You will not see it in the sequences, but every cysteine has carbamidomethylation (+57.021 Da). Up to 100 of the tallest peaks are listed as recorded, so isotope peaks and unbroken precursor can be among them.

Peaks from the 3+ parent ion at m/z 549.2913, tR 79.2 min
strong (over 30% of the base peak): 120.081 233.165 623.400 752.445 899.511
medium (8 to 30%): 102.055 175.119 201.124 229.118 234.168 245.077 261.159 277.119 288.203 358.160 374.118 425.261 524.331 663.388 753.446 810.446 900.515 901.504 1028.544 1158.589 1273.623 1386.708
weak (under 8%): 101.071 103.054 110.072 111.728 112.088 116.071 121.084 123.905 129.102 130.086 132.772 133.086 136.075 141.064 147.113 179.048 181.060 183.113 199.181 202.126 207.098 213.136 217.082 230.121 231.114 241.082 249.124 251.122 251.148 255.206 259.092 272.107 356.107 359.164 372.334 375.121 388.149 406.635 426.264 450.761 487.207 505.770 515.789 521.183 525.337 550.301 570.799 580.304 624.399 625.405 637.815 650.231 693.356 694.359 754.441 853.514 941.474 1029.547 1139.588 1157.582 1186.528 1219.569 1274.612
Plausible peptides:
1) FILDEEFEVVHIR: 99%
Error: +0.6 ppm
Matched intensity: 78%
Order not fixed by the main ion series: F1-I2, L3-D4
Fragment annotation:
mz,ion
102.055,Imm-E
110.072,Imm-H
112.088,Imm-R-NH3
120.081,Imm-F
121.084,Imm-F M+1
175.119,y1
201.124,int LD-CO
202.126,int LD-CO M+1
213.136,y3²⁺
217.082,int DE-CO
229.118,int LD
230.121,int LD M+1
233.165,a2
234.168,a2 M+1
241.082,int EE-H2O
245.077,int DE
249.124,int EF-CO
251.148,int HI
259.092,int EE
261.159,b2
277.119,int EF
288.203,y2
356.107,int DEE-H2O
358.160,int LDE
359.164,int LDE M+1
374.118,int DEE
375.121,int DEE M+1
425.261,y3
426.264,y3 M+1
487.207,int LDEE
505.770,y8-H2O²⁺
524.331,y4
525.337,y4 M+1
623.400,y5
624.399,y5 M+1
625.405,y5 M+2
693.356,y11²⁺
752.445,y6
753.446,y6 M+1
899.511,y7
900.515,y7 M+1
1028.544,y8
1029.547,y8 M+1
1139.588,y9-H2O
1157.582,y9

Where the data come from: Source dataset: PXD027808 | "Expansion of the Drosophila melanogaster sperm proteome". Species: Drosophila melanogaster. Sample details: strain: w1118; material: sperm from seminal vesicles; time: 7 days old; medium: cornmeal medium. The proteins were cleaved with trypsin. The instrument in this experiment was Q Exactive.